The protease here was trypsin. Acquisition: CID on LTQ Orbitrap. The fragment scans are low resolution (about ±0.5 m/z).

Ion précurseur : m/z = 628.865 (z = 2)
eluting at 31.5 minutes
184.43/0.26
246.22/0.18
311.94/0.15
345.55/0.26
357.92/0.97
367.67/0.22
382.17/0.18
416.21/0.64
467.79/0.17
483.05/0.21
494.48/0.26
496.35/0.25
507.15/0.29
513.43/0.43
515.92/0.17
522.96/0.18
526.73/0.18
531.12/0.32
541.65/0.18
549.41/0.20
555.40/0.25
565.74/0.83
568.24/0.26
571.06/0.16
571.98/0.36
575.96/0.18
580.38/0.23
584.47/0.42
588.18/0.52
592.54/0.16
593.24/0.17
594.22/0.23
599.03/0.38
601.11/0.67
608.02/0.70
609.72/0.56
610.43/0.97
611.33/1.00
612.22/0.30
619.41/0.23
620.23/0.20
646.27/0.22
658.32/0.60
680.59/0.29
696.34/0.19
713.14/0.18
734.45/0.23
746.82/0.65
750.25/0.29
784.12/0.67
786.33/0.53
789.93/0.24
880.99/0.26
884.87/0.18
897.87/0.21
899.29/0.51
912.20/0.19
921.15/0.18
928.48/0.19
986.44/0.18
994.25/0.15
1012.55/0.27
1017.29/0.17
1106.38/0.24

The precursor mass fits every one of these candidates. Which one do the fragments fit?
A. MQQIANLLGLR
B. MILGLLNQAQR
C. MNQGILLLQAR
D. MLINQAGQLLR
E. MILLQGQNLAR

Best fit: E

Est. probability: 0.99
Assignments: b3 at 357.92, b7 at 784.12, y5 at 601.11, y6 at 658.32, y7 at 786.33, y8 at 899.29, b5 at 599.03, y9 at 1012.55, b9-17 at 994.25